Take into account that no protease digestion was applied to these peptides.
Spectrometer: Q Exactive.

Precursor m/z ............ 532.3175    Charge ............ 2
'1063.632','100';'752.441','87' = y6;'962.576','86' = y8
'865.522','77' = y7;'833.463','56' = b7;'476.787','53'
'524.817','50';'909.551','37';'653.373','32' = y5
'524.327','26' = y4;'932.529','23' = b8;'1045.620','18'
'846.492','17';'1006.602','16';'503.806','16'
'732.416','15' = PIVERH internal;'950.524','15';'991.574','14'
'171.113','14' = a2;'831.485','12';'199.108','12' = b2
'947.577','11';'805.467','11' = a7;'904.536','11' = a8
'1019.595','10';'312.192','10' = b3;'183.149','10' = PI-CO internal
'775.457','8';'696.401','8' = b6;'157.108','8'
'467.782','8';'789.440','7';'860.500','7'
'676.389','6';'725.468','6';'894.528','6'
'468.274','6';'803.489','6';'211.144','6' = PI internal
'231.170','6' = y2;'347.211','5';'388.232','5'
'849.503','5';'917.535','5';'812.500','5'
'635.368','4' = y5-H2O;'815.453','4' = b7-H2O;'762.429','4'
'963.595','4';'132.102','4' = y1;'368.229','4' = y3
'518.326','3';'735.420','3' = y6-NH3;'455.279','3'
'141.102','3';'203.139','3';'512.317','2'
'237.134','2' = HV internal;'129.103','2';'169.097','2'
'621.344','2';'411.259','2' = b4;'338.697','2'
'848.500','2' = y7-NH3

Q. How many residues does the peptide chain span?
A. The peptide has 9 residues.

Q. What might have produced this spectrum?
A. TPIVERHVL (very high, 99%)

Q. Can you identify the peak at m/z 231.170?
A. m/z 231.170 is labelled y2, which refers to the last 2 residues (VL), charge 1+.

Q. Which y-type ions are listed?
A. y1, y2, y3, y4, y5, y6, y7 and y8.